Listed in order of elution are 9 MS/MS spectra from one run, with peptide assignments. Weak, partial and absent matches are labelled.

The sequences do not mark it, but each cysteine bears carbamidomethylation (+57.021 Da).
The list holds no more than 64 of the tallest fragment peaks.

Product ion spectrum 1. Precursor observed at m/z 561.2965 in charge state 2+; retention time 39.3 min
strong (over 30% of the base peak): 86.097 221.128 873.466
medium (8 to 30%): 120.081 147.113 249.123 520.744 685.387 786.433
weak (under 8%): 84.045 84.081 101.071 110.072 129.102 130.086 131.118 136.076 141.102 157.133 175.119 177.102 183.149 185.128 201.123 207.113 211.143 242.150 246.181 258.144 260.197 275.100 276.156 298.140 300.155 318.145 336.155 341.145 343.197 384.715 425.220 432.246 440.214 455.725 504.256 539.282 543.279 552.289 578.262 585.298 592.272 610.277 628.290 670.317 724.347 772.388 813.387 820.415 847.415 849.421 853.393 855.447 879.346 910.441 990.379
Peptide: TFSTPNEVVK, 99%
Elemental formula: C50H80N12O17
Monoisotopic mass: 1120.5764 Da
Cleavages seen: 5 of 9
Neutral mass: 1120.578 Da
Peak assignments:
147.11 y1
246.18 y2
685.39 y6
343.20 y6²⁺
786.43 y7
873.47 y8
249.12 b2
336.16 b3
129.10 y1-H2O
130.09 y1-NH3
384.72 y7-H2O²⁺
318.15 b3-H2O
221.13 a2
552.29 precursor-H2O²⁺
341.15 internal-PNE
440.21 internal-PNEV
539.28 internal-PNEVV
84.05 Imm-E-H2O
84.08 Imm-K-NH3
120.08 Imm-F

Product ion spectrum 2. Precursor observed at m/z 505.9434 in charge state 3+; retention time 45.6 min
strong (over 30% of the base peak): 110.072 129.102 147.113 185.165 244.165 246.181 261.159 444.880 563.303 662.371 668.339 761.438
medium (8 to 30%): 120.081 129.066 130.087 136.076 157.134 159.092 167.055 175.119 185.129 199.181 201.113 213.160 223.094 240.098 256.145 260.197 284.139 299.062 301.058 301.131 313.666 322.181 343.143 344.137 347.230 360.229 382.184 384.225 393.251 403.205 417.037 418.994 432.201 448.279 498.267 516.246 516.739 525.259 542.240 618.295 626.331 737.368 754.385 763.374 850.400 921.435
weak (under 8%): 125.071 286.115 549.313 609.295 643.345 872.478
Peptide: VLNGNQQVVDTSLK with an M+1 precursor, 90%
Elemental formula: C64H111N19O23
Monoisotopic mass: 1513.8100 Da
Cleavages seen: 11 of 13
Neutral mass: 1514.808 Da (M+1 peak)
Peak assignments:
147.11 y1
260.20 y2
347.23 y3
448.28 y4
563.30 y5
662.37 y6
761.44 y7
213.16 b2
384.23 b4
498.27 b5
626.33 b6
754.39 b7
129.10 y1-H2O
130.09 y1-NH3
872.48 y8-NH3
609.30 b6-NH3
737.37 b7-NH3
185.17 a2
286.12 internal-NGN

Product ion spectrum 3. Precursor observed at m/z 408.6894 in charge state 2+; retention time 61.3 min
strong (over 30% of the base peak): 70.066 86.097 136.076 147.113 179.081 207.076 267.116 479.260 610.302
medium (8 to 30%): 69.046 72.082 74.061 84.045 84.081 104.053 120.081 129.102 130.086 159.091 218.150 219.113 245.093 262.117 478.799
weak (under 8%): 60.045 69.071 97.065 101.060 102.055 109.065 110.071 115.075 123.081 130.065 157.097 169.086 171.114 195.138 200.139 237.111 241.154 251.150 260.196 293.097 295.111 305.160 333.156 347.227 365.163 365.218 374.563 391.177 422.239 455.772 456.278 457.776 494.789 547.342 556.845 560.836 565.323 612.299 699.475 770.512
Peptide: (+43.01)-YMGGFAK, 99%
Elemental formula: C37H53N9O10S
Monoisotopic mass: 815.3636 Da
Cleavages seen: 6 of 6
Neutral mass: 815.364 Da
Peak assignments:
147.11 y1
218.15 y2
365.22 y3
422.24 y4
479.26 y5
610.30 y6
207.08 b1
129.10 y1-H2O
130.09 y1-NH3
200.14 y2-H2O
179.08 a1
219.11 internal-FA
262.12 internal-GGF
333.16 internal-GGFA
84.08 Imm-K-NH3
104.05 Imm-M
120.08 Imm-F
136.08 Imm-Y

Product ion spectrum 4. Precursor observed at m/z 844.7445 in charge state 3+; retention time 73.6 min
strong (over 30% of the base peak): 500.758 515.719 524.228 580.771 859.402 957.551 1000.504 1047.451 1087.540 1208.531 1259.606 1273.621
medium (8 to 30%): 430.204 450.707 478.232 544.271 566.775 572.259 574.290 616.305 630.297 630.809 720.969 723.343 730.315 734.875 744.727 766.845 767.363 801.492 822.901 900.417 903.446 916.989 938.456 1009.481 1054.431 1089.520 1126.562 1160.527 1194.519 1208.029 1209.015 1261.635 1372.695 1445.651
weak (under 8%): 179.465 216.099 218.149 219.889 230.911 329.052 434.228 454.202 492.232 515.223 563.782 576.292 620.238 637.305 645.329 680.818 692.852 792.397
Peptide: SQERDNLGM(+15.99)LVWSPNQNLSEAK, 99%
Elemental formula: C106H170N32O38S
Monoisotopic mass: 2531.2075 Da
Cleavages seen: 11 of 21
Neutral mass: 2531.212 Da
Peak assignments:
218.15 y2
434.23 y4
903.45 y8
1000.50 y9
500.76 y9²⁺
1087.54 y10
544.27 y10²⁺
1273.62 y11
637.31 y11²⁺
1372.70 y12
216.10 b2
730.32 b6
900.42 b8
450.71 b8²⁺
1047.45 b9
524.23 b9²⁺
1160.53 b10
580.77 b10²⁺
1259.61 b11
630.30 b11²⁺
723.34 b12²⁺
734.88 y13-NH3²⁺
515.22 b9-H2O²⁺
515.72 b9-NH3²⁺
572.26 b10-NH3²⁺
454.20 internal-PNQN

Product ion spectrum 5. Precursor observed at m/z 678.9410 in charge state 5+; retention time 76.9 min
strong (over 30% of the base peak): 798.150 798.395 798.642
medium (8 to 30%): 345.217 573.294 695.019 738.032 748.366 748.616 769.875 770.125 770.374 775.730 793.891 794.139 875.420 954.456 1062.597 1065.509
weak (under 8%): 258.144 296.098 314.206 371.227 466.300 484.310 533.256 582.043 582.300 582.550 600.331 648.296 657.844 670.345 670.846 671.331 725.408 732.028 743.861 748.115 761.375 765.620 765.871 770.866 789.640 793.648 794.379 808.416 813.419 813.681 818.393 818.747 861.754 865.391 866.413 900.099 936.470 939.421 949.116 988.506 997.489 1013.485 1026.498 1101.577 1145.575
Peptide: SILSKYDEELEGERPHSFRLEQGGTADGLR with an M+1 precursor, 80%; SILSKYDEELEGERPHSFRLEQ(+0.98)GGTADGLR, 10%
Neutral mass: 3389.669 Da (M+1 peak)
Peak assignments for the leading candidate:
695.02 y19³⁺
738.03 y20³⁺
775.73 y21³⁺
818.75 y22³⁺
861.75 y23³⁺
900.10 y24³⁺
954.46 y25³⁺
314.21 b3
936.47 b8
1065.51 b9
533.26 b9²⁺
813.42 y15-H2O²⁺

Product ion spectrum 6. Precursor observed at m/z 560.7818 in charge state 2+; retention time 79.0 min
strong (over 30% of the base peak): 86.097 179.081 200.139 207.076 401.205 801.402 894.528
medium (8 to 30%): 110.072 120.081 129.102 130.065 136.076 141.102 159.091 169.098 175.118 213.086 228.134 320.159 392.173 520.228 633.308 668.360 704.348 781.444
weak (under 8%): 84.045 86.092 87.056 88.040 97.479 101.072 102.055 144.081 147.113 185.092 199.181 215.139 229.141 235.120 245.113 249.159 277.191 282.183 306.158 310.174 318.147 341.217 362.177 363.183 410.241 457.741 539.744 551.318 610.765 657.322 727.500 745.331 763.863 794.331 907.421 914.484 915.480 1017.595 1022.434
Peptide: (+43.01)-YLPALQGCR, 99%
Elemental formula: C48H77N15O14S
Monoisotopic mass: 1119.5495 Da
Cleavages seen: 7 of 8
Neutral mass: 1119.549 Da
Peak assignments:
175.12 y1
392.17 y3
520.23 y4
633.31 y5
704.35 y6
801.40 y7
401.21 y7²⁺
914.48 y8
457.74 y8²⁺
207.08 b1
320.16 b2
179.08 a1
141.10 internal-PA-CO
169.10 internal-PA
282.18 internal-LPA
410.24 internal-PALQ
84.05 Imm-Q-NH3
86.10 Imm-L/I
101.07 Imm-Q
136.08 Imm-Y
915.48 y8 M+1

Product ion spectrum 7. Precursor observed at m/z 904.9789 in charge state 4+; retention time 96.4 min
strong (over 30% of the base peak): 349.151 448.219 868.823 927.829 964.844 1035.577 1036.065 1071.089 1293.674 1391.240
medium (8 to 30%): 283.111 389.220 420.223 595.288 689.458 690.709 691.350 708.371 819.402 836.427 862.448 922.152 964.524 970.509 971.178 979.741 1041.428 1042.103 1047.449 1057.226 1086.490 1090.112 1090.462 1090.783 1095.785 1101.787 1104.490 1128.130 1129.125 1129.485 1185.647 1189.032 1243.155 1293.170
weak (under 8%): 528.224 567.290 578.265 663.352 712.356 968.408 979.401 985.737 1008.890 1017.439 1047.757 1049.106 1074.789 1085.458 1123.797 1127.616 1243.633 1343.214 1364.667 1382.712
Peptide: YANVFLQPVTDDIAPGYHSIVQRPMDLSTIKK, 90%
Elemental formula: C164H258N42O48S
Monoisotopic mass: 3615.8759 Da
Cleavages seen: 10 of 31
Neutral mass: 3615.886 Da
Peak assignments:
689.46 y6
1035.58 y18²⁺
690.71 y18³⁺
1071.09 y19²⁺
1127.62 y20²⁺
1391.24 y25²⁺
927.83 y25³⁺
970.51 y26³⁺
1057.23 y28³⁺
349.15 b3
448.22 b4
595.29 b5
708.37 b6
836.43 b7
1293.17 b23²⁺
862.45 b23³⁺
1382.71 y25-NH3²⁺
578.27 b5-NH3
691.35 b6-NH3
819.40 b7-NH3
420.22 a4
567.29 a5
389.22 internal-FLQ
1293.67 b23²⁺ M+1

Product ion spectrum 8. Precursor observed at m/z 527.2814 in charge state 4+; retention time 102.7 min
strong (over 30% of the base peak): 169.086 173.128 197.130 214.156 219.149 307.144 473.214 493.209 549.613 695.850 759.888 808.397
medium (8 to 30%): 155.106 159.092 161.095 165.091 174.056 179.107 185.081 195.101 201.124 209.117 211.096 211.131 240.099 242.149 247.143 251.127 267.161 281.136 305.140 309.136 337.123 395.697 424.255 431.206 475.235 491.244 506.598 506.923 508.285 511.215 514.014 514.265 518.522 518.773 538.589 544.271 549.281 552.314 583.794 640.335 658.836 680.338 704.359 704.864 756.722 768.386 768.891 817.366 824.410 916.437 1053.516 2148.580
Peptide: QISLQQQLIHVMEHICK with an M+1 precursor, 90%
Elemental formula: C91H153N27O26S2
Monoisotopic mass: 2104.0922 Da
Cleavages seen: 8 of 16
Neutral mass: 2105.096 Da (M+1 peak)
Peak assignments:
307.14 y2
817.37 y6
916.44 y7
583.79 y9²⁺
640.34 y10²⁺
704.36 y11²⁺
768.39 y12²⁺
242.15 b2
695.85 y11-NH3²⁺
759.89 y12-NH3²⁺
424.26 b4-H2O
552.31 b5-H2O
214.16 a2
704.86 y11²⁺ M+1
768.89 y12²⁺ M+1

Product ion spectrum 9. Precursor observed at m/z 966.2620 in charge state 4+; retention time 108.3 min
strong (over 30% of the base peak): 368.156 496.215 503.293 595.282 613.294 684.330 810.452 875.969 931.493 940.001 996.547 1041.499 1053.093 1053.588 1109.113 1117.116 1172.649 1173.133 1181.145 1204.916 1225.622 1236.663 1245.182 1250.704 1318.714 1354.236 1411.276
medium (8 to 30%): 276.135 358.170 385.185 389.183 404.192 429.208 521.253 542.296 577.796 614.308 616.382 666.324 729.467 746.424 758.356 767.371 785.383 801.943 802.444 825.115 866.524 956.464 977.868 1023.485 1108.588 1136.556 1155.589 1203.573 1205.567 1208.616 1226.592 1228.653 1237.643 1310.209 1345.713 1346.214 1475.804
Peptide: EQQQVATQQLAFQQQLLQMQQLQQQHLLSLQR with an M+1 precursor, 90%
Elemental formula: C166H274N52O52S
Monoisotopic mass: 3860.0115 Da
Cleavages seen: 20 of 31
Neutral mass: 3861.019 Da (M+1 peak)
Peak assignments:
503.29 y4
616.38 y5
729.47 y6
866.52 y7
1250.70 y10
746.42 y12²⁺
810.45 y13²⁺
875.97 y14²⁺
940.00 y15²⁺
996.55 y16²⁺
1053.09 y17²⁺
1117.12 y18²⁺
1181.15 y19²⁺
1245.18 y20²⁺
1318.71 y21²⁺
1354.24 y22²⁺
613.29 b5
684.33 b6
785.38 b7
1041.50 b9
1225.62 b11
801.94 y13-NH3²⁺
931.49 y15-NH3²⁺
1108.59 y18-NH3²⁺
1172.65 y19-NH3²⁺
1236.66 y20-NH3²⁺
1310.21 y21-NH3²⁺
1345.71 y22-NH3²⁺
368.16 b3-H2O
496.22 b4-H2O
595.28 b5-H2O
666.32 b6-H2O
767.37 b7-H2O
1023.49 b9-H2O
1136.56 b10-H2O
358.17 a3
276.14 internal-FQ
385.19 internal-QQQ
404.19 internal-FQQ
429.21 internal-ATQQ
802.44 y13-NH3²⁺ M+1
1053.59 y17²⁺ M+1
1346.21 y22-NH3²⁺ M+1

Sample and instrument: The analysed material came from Homo sapiens. Digestion protease: trypsin. Fragmentation by HCD.